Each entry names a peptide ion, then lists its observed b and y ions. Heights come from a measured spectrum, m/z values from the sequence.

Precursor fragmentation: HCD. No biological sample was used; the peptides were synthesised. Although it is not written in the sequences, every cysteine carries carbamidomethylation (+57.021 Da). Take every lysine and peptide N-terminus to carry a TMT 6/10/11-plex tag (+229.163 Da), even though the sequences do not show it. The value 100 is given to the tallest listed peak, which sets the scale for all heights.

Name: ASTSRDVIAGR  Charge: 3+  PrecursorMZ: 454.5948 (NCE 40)
175.119 100 <y1>
232.140 8 <y2>
301.207 14 <b1>
303.178 24 <y3>
388.239 25 <b2>
416.262 30 <y4>
424.227 28 <b6^2+>
473.761 16 <b7^2+>
489.287 11 <b3>
530.303 6 <b8^2+>
531.289 5 <y10^2+>
565.822 6 <b9^2+>
576.319 7 <b4>
594.333 7 <b10^2+>
630.357 19 <y6>

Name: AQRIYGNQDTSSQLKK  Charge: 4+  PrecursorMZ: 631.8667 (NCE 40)
293.187 23 <b3^2+>
301.207 17 <b1>
349.729 3 <b4^2+>
367.270 10 <y2^2+>
376.276 53 <y1>
417.268 7 <y7^3+>
423.812 17 <y3^2+>
429.266 13 <b2>
431.261 7 <b5^2+>
459.772 3 <b6^2+>
487.842 13 <y4^2+>
516.793 13 <b7^2+>
531.358 30 <y5^2+>
574.874 27 <y6^2+>
580.822 10 <b8^2+>
585.367 7 <b3>
625.398 73 <y7^2+>
638.336 100 <b9^2+>
682.911 27 <y8^2+>
688.860 13 <b10^2+>
717.064 7 <b15^3+>
732.376 13 <b11^2+>
733.534 13 <y2>
742.087 3 <y15^3+>
746.940 10 <y9^2+>
775.892 7 <b12^2+>
832.473 7 <y11^2+>
839.921 13 <b13^2+>
846.618 3 <y3>
896.463 7 <b14^2+>
914.004 7 <y12^2+>
918.536 3 <b6>
1275.664 7 <b9>

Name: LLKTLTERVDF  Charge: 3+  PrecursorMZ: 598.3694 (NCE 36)
166.086 53 <y1>
281.113 40 <y2>
343.254 53 <b1>
407.302 33 <b3^2+>
456.338 27 <b2>
457.826 60 <b4^2+>
514.368 100 <b5^2+>
536.283 40 <y4>
564.891 53 <b6^2+>
629.413 100 <b7^2+>
669.385 47 <y9^2+>
725.927 73 <y10^2+>
766.373 20 <y6>
879.457 13 <y7>
980.505 27 <y8>

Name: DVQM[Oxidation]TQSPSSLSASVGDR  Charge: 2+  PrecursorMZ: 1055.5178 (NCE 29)
175.119 86 <y1>
345.197 71 <b1>
347.167 14 <y3>
444.266 57 <b2>
533.268 14 <y5>
572.324 57 <b3>
691.337 29 <y7>
719.360 14 <b4>
948.466 29 <b6>
1035.498 43 <b7>
1075.538 100 <y11>
1162.570 57 <y12>
1290.628 43 <y13>
1391.676 43 <y14>

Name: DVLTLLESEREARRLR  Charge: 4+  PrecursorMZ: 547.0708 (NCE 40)
175.119 73 <y1>
288.203 18 <y2>
319.534 18 <y7^3+>
336.225 55 <y5^2+>
345.197 91 <b1>
391.558 18 <y9^3+>
444.266 100 <b2>
472.267 5 <y11^3+>
478.797 9 <y7^2+>
543.318 68 <y8^2+>
557.350 73 <b3>
586.834 9 <y9^2+>
614.362 23 <y15^3+>
633.360 18 <b14^3+>
651.355 9 <y10^2+>
658.397 73 <b4>
671.055 9 <b15^3+>
693.396 14 <b10^2+>
707.897 14 <y11^2+>
757.917 14 <b11^2+>
764.439 9 <y12^2+>
771.481 27 <b5>
814.963 5 <y13^2+>
871.486 5 <b13^2+>
884.565 5 <b6>

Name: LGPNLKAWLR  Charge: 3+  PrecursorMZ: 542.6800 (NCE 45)
175.119 100 <y1>
288.203 12 <y2>
343.254 39 <b1>
400.276 47 <b2>
474.282 11 <y3>
497.328 2 <b3>
541.360 49 <b6^2+>
545.319 16 <y4>
576.879 28 <b7^2+>
611.371 38 <b4>
613.882 11 <y8^2+>
642.393 21 <y9^2+>
669.919 6 <b8^2+>
724.456 14 <b5>
902.577 4 <y5>
1226.757 5 <y8>
1283.779 5 <y9>

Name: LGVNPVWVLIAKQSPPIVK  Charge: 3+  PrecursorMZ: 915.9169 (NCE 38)
343.254 28 <b1>
376.276 48 <y1>
391.771 6 <y5^2+>
400.276 41 <b2>
475.344 32 <y2>
499.344 36 <b3>
588.428 6 <y3>
613.387 87 <b4>
677.945 6 <y8^2+>
685.481 31 <y4>
710.440 15 <b5>
713.463 12 <y9^2+>
770.005 4 <y10^2+>
782.534 100 <y5>
809.508 51 <b6>
826.547 8 <y11^2+>
869.566 30 <y6>
875.063 14 <b12^2+>
876.082 6 <y12^2+>
939.092 12 <b13^2+>
969.121 9 <y13^2+>
982.609 11 <b14^2+>
995.588 29 <b7>
997.624 11 <y7>
1067.182 5 <y15^2+>
1094.656 27 <b8>
1124.203 1 <y16^2+>
1136.203 2 <b17^2+>
1202.248 1 <y18^2+>
1207.740 22 <b9>
1320.824 10 <b10>
1354.882 7 <y8>
1391.861 7 <b11>
1425.919 10 <y9>
1539.003 5 <y10>
1652.088 5 <y11>
1751.156 2 <y12>
1937.235 1 <y13>

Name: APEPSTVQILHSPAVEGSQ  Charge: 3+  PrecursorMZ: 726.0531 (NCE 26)
147.076 100 <y1>
234.108 31 <y2>
291.130 17 <y3>
301.207 9 <b1>
420.173 22 <y4>
519.241 5 <y5>
527.303 12 <b3>
701.898 24 <b11^2+>
745.414 57 <b12^2+>
812.435 6 <b6>
829.459 70 <b14^2+>
878.993 78 <b15^2+>
911.504 3 <b7>
943.515 58 <b16^2+>
972.025 24 <b17^2+>
1015.541 30 <b18^2+>
1039.562 3 <b8>
1265.730 8 <b10>

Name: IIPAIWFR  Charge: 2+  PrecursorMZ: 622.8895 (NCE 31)
175.119 55 <y1>
322.187 5 <y2>
343.254 89 <b1>
395.224 2 <y6^2+>
456.338 92 <b2>
508.267 5 <y3>
553.391 2 <b3>
621.351 3 <y4>
624.428 31 <b4>
692.388 4 <y5>
737.512 74 <b5>
789.441 100 <y6>
902.525 62 <y7>
923.592 29 <b6>
1070.660 15 <b7>

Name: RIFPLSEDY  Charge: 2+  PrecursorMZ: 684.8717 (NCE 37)
182.081 34 <y1>
297.108 29 <y2>
372.242 34 <b4^2+>
386.271 23 <b1>
428.784 26 <b5^2+>
472.300 25 <b6^2+>
499.355 7 <b2>
513.183 2 <y4>
536.821 31 <b7^2+>
594.335 100 <b8^2+>
646.424 25 <b3>
723.320 9 <y6>
743.477 6 <b4>
856.561 17 <b5>
870.388 2 <y7>
943.593 13 <b6>
1072.635 10 <b7>
1187.662 13 <b8>

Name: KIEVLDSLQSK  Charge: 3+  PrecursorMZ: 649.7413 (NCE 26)
294.218 3 <b1^2+>
296.187 6 <y3^2+>
350.760 4 <b2^2+>
352.729 3 <y4^2+>
376.276 15 <y1>
396.245 1 <y5^2+>
415.281 22 <b3^2+>
463.308 45 <y2>
464.815 20 <b4^2+>
510.300 2 <y7^2+>
521.357 32 <b5^2+>
578.871 100 <b6^2+>
591.366 54 <y3>
622.387 51 <b7^2+>
678.929 66 <b8^2+>
704.450 11 <y4>
742.958 53 <b9^2+>
786.474 12 <b10^2+>
791.482 43 <y5>
906.509 17 <y6>
928.623 2 <b4>
1019.593 7 <y7>
1118.662 6 <y8>
1156.734 4 <b6>
1243.766 4 <b7>
1247.704 3 <y9>
1356.850 3 <b8>